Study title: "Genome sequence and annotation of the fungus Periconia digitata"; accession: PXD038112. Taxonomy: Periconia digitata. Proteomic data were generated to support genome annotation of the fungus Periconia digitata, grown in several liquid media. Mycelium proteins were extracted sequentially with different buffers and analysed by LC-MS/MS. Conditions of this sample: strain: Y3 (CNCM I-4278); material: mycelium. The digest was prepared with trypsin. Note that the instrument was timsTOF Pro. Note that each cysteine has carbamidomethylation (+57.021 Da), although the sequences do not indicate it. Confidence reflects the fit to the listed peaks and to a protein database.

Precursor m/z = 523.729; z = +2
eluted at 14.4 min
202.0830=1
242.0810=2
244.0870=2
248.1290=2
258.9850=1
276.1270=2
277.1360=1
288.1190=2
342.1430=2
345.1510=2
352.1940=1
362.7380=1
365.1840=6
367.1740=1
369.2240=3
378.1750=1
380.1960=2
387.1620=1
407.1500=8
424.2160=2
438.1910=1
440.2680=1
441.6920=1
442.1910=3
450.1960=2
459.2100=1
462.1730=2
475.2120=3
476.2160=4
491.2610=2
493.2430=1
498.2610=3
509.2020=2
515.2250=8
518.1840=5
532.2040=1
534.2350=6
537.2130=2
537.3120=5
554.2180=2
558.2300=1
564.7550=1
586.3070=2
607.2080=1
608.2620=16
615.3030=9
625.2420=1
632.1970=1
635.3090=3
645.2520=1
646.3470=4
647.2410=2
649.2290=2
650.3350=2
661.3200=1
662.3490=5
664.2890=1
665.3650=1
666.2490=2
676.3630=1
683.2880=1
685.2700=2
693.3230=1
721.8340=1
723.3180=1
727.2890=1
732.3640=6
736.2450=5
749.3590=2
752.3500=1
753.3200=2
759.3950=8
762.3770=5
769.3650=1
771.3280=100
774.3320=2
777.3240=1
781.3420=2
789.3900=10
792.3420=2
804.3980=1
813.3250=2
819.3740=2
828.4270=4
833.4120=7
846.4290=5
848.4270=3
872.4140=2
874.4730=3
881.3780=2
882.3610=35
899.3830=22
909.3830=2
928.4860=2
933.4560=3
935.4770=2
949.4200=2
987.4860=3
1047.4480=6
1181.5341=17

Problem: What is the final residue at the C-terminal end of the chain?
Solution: Lysine (K).

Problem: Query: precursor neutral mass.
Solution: 1045.443 Da, which is the difference m/z − 1.00728 multiplied by 2.

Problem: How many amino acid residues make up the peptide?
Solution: It contains 8 residues.

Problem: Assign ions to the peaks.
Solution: 276.1270 -> b2 | 365.1840 -> y3 | 407.1500 -> internal QYD | 441.6920 -> y7-NH3^2+ | 450.1960 -> y7^2+ | 476.2160 -> y4-NH3 | 493.2430 -> y4 | 515.2250 -> prec-NH3^2+ | 554.2180 -> b4 | 608.2620 -> y5 | 753.3200 -> y6-H2O | 771.3280 -> y6 | 813.3250 -> b6 | 881.3780 -> y7-H2O | 882.3610 -> y7-NH3 | 899.3830 -> y7

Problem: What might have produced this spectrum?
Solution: FQYDQMSK
Match probability: 99%

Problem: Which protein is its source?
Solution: Alpha-soluble NSF attachment protein (PDIGIT_LOCUS1619, A0A9W4U270), residues 262 to 269.

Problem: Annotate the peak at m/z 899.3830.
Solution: That peak, m/z 899.3830, is y7: the last 7 residues (QYDQMSK), charge 1+.

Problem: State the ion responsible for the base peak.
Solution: The identity of the m/z 771.3280 peak is y6: the last 6 residues (YDQMSK), charge 1+.

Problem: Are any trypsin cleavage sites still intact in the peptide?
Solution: No missed sites.